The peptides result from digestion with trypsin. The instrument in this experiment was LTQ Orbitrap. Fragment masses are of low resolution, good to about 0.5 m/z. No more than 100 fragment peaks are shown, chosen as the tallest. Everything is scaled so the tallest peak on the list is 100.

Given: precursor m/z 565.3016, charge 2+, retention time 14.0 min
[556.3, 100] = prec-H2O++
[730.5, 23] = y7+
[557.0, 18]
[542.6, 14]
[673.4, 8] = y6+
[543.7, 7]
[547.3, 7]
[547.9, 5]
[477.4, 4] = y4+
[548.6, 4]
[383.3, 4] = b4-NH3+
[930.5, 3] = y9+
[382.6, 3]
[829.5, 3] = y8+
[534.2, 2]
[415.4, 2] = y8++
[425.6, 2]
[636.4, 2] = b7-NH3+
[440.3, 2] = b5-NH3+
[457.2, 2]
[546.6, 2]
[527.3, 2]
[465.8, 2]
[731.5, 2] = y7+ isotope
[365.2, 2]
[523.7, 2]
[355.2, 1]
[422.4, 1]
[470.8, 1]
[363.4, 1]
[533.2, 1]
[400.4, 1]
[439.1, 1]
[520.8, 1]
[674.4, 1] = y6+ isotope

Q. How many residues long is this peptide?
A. Number of residues: 11.

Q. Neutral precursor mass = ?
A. The m/z less the proton mass (1.00728), all multiplied by 2, is 1128.589 Da.

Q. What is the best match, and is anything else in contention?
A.
* QATVGPVNTSR (high, 99%)

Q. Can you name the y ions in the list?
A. y4, y6, y7, y8 and y9.

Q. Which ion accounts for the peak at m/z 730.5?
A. Identity of m/z 730.5: y7+ - the last 7 residues (GPVNTSR), charge 1+.

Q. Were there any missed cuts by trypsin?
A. No, none.

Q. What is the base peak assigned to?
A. The peak at m/z 556.3 belongs to prec-H2O++, i.e. the whole peptide after loss of water.